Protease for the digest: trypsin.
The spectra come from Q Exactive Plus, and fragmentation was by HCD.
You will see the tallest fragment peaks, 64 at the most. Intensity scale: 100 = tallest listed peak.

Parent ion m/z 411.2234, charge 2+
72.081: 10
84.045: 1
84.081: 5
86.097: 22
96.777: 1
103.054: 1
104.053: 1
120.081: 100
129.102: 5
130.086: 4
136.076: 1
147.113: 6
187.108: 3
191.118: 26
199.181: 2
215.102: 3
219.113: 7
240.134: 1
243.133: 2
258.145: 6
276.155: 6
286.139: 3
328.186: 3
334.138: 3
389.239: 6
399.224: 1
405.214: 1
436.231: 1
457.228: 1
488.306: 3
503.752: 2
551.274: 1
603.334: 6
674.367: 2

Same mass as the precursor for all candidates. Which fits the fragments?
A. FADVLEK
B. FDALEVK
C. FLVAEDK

A, i.e. FADVLEK. b and y ions that find a matching peak: 8 for A, 4 for B and 2 for C.

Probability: 99%
Interpreted peaks: 72.081 [immonium V], 84.045 [immonium E-H2O], 84.081 [immonium K-NH3], 86.097 [immonium L/I], 120.081 [immonium F], 129.102 [y1-H2O], 130.086 [y1-NH3], 147.113 [y1], 187.108 [int DV-CO], 191.118 [a2], 215.102 [int DV], 219.113 [b2], 243.133 [int LE], 258.145 [y2-H2O], 276.155 [y2], 286.139 [int ADV], 328.186 [int DVL], 334.138 [b3], 389.239 [y3], 399.224 [int ADVL], 457.228 [int DVLE], 488.306 [y4], 603.334 [y5], 674.367 [y6]